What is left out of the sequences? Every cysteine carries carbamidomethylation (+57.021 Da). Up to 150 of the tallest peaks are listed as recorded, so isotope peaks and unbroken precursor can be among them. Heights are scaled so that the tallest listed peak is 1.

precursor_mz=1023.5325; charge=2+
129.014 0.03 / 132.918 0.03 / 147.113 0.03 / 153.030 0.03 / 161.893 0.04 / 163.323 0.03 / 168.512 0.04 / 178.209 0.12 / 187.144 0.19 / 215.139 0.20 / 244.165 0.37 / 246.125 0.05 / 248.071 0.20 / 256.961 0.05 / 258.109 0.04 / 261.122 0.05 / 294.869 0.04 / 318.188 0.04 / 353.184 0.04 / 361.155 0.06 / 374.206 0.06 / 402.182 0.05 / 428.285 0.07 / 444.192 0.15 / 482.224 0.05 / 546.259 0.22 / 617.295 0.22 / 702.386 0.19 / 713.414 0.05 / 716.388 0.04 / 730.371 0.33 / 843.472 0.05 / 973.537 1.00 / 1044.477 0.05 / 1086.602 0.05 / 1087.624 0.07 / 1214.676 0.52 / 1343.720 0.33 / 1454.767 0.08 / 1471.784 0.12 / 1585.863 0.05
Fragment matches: 147.113 = y1 +K, 244.165 = y2 +P, 428.285 = y4 +AL, 713.414 = y7 +LGD, 973.537 = y9 +PY, 1086.602 = y10 +L, 1214.676 = y12 +GA, 1343.720 = y13 +E, 1471.784 = y14 +Q, 215.139 = b2 +TL, 1454.767 = y14-NH3, 444.192 = b4-H2O, 187.144 = a2, 248.071 = int. SC, 258.109 = int. QE, 261.122 = int. PY, 361.155 = int. LSC, 374.206 = int. LPY, 402.182 = int. CLQ, 546.259 = int. PYLGD, 617.295 = int. PYLGDA
Proposed peptide: TLSCLQEGALPYLGDALPK [0.99]
Bonds covered: 10 of 18
From protein: Exportin-2 (LOC113494292, A0A7E5VJ98)
Taxon: Trichoplusia ni
Order not shown by the fragments: T1-L2, S3-L5, G8-A9, P11-Y12, L13-D15, A16-L17

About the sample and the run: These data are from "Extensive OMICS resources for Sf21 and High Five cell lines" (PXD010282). Organisms in this study: Spodoptera frugiperda and Trichoplusia ni. Experimental condition: strain: High Five; material: cells; extract: tryptic peptides, high pH reversed-phase prefractionated; method: MaxQuant Andromeda peak list, HCD FTMS. The proteins had been digested by trypsin. Charge deconvolution was applied to those fragments whose charge was readable.